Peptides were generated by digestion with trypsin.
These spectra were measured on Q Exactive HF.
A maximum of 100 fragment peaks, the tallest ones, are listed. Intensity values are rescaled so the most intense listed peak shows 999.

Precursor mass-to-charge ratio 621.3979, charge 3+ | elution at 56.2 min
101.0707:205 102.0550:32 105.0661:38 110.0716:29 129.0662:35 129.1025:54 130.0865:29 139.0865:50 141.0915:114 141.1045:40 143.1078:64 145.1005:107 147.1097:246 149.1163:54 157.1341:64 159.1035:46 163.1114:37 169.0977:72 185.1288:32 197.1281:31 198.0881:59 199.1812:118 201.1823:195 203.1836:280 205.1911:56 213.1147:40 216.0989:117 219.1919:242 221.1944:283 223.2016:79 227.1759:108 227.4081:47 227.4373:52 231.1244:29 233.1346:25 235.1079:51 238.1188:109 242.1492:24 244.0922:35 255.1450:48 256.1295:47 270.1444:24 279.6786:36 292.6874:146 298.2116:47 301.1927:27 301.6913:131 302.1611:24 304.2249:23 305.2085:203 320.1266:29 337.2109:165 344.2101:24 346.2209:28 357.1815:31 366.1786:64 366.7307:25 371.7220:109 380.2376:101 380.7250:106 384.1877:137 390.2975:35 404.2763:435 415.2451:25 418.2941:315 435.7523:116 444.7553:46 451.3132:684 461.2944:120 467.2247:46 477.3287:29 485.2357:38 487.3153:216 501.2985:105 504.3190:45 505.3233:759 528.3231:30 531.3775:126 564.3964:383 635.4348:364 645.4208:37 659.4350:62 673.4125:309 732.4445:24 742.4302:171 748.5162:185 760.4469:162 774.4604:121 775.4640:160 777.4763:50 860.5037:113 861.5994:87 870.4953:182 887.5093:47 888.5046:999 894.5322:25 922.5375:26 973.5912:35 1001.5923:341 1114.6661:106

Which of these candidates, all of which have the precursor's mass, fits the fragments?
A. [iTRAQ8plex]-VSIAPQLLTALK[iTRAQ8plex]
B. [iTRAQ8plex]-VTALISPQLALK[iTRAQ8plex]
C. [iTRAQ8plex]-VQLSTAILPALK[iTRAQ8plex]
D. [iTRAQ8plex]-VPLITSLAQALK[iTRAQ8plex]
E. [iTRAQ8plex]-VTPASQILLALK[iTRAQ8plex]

Answer: E
b and y ion matches: 4 for A, 8 for B, 6 for C, 4 for D and 12 for E.

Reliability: almost certain, 99%
Identified fragments: {"b(6)": 888.5046, "b(2)": 505.3233, "y(1)": 451.3132, "b(1)": 404.2763, "y(2)": 564.3964, "y(3)": 635.4348, "b(7)": 1001.5923, "b(4)": 673.4125, "b(2)-H2O": 487.3153, "imm(Q)": 101.0707, "tag ion": 305.2085, "y(4)": 748.5162, "b(6)-H2O": 870.4953, "b(5)-H2O": 742.4302, "b(5)": 760.4469, "a(6)": 860.5037, "b(8)": 1114.6661, "y(5)": 861.5994, "int LLA": 298.2116, "a(4)": 645.4208, "a(7)": 973.5912, "int LA": 185.1288, "a(2)": 477.3287, "int TPA": 270.1444, "int QI": 242.1492, "a(5)": 732.4445}